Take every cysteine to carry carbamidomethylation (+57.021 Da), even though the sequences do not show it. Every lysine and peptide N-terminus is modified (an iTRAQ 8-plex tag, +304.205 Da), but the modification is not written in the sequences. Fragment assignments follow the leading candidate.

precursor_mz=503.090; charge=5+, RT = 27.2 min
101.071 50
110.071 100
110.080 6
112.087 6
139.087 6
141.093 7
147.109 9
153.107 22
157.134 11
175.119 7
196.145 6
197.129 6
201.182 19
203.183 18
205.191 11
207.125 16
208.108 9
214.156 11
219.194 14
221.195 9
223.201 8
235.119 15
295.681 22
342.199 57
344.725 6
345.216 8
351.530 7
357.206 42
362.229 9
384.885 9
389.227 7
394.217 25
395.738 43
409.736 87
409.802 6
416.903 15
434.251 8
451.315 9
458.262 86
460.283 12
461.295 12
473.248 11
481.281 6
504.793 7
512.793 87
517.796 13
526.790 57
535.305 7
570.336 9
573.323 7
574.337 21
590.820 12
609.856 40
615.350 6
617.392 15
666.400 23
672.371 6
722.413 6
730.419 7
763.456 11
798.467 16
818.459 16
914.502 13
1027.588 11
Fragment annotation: 451.315 (y1), 666.400 (y3), 763.456 (y4), 460.283 (y5^2), 517.796 (y6^2), 574.337 (y7^2), 609.856 (y8^2), 730.419 (y10^2), 434.251 (b1), 295.681 (b2^2), 345.216 (b3^2), 818.459 (b4), 409.736 (b4^2), 458.262 (b5^2), 526.790 (b6^2), 351.530 (b6^3), 590.820 (b7^2), 394.217 (b7^3), 573.323 (b2-NH3), 914.502 (b13-H2O^2), 207.125 (int. PH-CO), 235.119 (int. PH), 101.071 (immonium Q), 110.071 (immonium H), 112.087 (immonium R-NH3)
Candidate: ERVEPHQLAIDRPSQK [confident]
Modified residues: only the fixed ones; Chemical formula: C95[13C]14H183N33[15N]2O32; Theoretical neutral mass: 2510.4179 Da; Bond coverage: 14 of 15; Protein match: Alpha-tubulin N-acetyltransferase 1 (ATAT1, A0A452FRJ1); Location: 147-162; Protein's organism: Capra hircus

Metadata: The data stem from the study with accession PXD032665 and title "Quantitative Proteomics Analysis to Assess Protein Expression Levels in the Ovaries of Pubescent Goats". The sample is from Capra hircus. Sample conditions: strain: Anhui white goat; material: ovary; itraq mix: prepubertal and pubertal ovaries. The digesting enzyme was trypsin. The mass spectrometer was Q Exactive HF.